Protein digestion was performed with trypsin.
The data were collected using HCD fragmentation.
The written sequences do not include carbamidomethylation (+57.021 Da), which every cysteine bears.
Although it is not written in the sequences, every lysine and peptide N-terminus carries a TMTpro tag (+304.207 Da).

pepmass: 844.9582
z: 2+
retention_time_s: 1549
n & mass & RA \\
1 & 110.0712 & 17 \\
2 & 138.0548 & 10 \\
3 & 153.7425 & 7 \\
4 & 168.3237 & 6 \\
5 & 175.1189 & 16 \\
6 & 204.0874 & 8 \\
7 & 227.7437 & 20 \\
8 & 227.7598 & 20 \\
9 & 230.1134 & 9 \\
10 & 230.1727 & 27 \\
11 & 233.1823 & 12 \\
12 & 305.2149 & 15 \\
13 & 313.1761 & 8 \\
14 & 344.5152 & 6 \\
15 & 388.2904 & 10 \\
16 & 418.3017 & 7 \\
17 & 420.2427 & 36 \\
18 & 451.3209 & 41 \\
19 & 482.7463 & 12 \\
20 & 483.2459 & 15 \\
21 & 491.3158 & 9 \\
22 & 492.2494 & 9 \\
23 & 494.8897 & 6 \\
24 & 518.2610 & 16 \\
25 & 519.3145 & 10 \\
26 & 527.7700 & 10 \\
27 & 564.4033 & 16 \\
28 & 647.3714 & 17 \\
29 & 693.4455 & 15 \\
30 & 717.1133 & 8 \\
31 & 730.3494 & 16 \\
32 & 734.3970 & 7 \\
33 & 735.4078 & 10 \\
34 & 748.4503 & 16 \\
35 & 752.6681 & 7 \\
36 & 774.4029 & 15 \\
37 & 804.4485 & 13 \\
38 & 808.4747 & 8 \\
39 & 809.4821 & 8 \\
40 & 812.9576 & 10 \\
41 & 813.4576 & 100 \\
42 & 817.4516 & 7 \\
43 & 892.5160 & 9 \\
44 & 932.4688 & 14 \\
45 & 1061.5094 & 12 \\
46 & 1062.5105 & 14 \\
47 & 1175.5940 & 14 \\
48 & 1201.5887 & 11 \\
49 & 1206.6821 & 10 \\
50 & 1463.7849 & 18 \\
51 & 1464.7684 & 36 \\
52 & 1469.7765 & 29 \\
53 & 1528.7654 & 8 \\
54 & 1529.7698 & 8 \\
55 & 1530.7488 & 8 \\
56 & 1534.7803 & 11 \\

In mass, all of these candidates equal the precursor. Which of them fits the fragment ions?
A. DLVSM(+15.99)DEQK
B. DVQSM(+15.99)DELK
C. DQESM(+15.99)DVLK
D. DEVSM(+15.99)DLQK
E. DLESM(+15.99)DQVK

Choice B, DVQSM(+15.99)DELK. Matches among the b and y ions: 2 for A, 8 for B, 3 for C, 2 for D and 2 for E.

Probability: 99%
Fragment matches:
| m/z | ion |
|---|---|
| 451.3209 | y1 |
| 420.2427 | b1 |
| 647.3714 | b3 |
| 564.4033 | y2 |
| 305.2149 | whole tag |
| 693.4455 | y3 |
| 932.4688 | b6-CH4SO |
| 1062.5105 | b7-CH4SO isotope |
| 1061.5094 | b7-CH4SO |
| 519.3145 | b2 |
| 812.9576 | prec-CH4SO++ |
| 491.3158 | a2 |
| 808.4747 | y4 |
| 734.3970 | b4 |